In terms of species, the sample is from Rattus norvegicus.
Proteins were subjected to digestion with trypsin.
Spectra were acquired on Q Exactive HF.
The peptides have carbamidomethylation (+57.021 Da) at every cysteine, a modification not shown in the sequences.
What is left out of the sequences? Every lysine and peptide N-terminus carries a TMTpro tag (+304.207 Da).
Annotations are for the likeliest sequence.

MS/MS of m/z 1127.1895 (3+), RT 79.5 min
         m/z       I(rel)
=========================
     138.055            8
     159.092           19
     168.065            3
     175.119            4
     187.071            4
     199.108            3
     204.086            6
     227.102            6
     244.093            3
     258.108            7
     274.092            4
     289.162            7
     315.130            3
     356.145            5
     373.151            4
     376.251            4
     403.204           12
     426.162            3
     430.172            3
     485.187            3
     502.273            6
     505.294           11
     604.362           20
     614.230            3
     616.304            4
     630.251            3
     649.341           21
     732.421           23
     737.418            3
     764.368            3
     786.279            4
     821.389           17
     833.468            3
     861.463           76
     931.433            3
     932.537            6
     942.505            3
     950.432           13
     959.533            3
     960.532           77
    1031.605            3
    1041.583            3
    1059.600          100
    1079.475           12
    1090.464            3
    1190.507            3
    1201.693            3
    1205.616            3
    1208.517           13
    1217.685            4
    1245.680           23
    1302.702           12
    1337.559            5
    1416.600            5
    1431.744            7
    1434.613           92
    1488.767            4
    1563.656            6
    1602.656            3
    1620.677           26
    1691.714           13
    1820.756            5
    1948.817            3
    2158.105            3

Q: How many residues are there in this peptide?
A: 29 residues long.

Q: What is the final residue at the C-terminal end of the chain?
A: Arginine (R).

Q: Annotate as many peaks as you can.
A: 175.119 -> y1 | 289.162 -> y3 | 403.204 -> y4 | 502.273 -> y5 | 649.341 -> y6 | 764.368 -> y7 | 821.389 -> y8 | 950.432 -> y9 | 1079.475 -> y10 | 1208.517 -> y11 | 1337.559 -> y12 | 1434.613 -> y13 | 1563.656 -> y14 | 1620.677 -> y15 | 1691.714 -> y16 | 1820.756 -> y17 | 1948.817 -> y19 | 376.251 -> b1 | 505.294 -> b2 | 604.362 -> b3 | 732.421 -> b4 | 861.463 -> b5 | 960.532 -> b6 | 1059.600 -> b7 | 1245.680 -> b8 | 1302.702 -> b9 | 1431.744 -> b10 | 1488.767 -> b11 | 1190.507 -> y11-H2O | 1416.600 -> y13-H2O | 1602.656 -> y15-H2O | 1041.583 -> b7-H2O | 833.468 -> a5 | 932.537 -> a6 | 1031.605 -> a7 | 1217.685 -> a8 | 187.071 -> int GE | 199.108 -> int EP-CO | 227.102 -> int EP | 244.093 -> int GEG | 258.108 -> int QE | 315.130 -> int GEGA | 356.145 -> int EPE | 373.151 -> int WGE | 430.172 -> int WGEG | 485.187 -> int EPEE | 614.230 -> int PEEEE | 159.092 -> immonium W

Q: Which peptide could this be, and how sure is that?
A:
  AEVQEVVWGEGAEAGEPEEEEGDFVNGGR 0.99

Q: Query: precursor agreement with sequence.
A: By calculation the m/z is 1127.1889, which means an error of +0.5 ppm.

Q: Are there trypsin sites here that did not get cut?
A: Missed sites: 0.

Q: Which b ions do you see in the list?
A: b1, b2, b3, b4, b5, b6, b7, b8, b9, b10 and b11.